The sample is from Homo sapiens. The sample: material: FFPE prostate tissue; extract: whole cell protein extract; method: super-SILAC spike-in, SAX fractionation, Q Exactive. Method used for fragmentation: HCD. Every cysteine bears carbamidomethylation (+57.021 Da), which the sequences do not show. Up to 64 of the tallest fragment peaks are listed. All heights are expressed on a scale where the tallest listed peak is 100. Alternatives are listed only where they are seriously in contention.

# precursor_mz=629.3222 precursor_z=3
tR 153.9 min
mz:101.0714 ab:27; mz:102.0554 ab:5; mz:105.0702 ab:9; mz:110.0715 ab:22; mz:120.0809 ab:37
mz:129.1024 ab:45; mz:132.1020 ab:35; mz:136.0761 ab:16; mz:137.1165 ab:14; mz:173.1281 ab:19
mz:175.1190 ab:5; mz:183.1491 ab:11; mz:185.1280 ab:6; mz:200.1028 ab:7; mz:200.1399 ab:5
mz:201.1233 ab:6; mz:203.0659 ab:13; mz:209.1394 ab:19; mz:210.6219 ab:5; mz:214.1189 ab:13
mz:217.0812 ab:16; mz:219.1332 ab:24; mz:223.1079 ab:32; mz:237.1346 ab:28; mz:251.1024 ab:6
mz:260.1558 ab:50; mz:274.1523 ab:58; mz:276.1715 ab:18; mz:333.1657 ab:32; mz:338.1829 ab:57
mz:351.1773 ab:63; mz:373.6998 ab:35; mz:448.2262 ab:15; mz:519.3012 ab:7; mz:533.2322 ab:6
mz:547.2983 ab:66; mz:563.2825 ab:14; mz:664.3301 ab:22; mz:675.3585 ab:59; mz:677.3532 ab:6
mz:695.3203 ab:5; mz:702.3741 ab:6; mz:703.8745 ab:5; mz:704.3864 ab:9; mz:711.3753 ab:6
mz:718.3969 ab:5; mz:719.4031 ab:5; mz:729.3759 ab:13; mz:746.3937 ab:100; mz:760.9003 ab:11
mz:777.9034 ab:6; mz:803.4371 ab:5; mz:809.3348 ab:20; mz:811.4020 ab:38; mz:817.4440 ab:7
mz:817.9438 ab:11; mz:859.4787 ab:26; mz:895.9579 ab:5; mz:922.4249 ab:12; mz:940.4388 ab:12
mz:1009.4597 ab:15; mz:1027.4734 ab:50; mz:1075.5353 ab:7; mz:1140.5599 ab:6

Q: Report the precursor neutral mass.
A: From (m/z − 1.00728) × 3 we get 1884.945 Da.

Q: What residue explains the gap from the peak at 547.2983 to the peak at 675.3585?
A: Subtraction gives 128.0602, which matches the residue mass of glutamine (Q) (128.0586).

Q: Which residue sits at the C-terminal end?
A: L/I (leucine or isoleucine).

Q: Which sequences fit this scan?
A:
1. HVNPVQALSEFKAMDSI (99%)

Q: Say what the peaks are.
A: 132.1020 -> y1, 219.1332 -> y2, 664.3301 -> y6, 811.4020 -> y7, 940.4388 -> y8, 1027.4734 -> y9, 1140.5599 -> y10, 237.1346 -> b2, 351.1773 -> b3, 448.2262 -> b4, 547.2983 -> b5, 274.1523 -> b5++, 675.3585 -> b6, 338.1829 -> b6++, 746.3937 -> b7, 373.6998 -> b7++, 859.4787 -> b8, 711.3753 -> b13++, 201.1233 -> y2-H2O, 922.4249 -> y8-H2O, 1009.4597 -> y9-H2O, 333.1657 -> b3-H2O, 729.3759 -> b7-NH3, 702.3741 -> b13-H2O++, 209.1394 -> a2, 519.3012 -> a5, 718.3969 -> a7, 185.1280 -> internal AL, 200.1028 -> internal QA, 200.1399 -> internal KA, 203.0659 -> internal DS, 214.1189 -> internal VN, 217.0812 -> internal SE, 276.1715 -> internal FK, 101.0714 -> imm. Q, 102.0554 -> imm. E, 110.0715 -> imm. H, 120.0809 -> imm. F

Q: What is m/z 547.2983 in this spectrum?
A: m/z 547.2983: b5, the first 5 residues (HVNPV), charge 1+.

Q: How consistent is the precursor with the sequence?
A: The calculated m/z is 629.3207, so the error is +2.3 ppm.

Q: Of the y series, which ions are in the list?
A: y1, y2, y6, y7, y8, y9 and y10.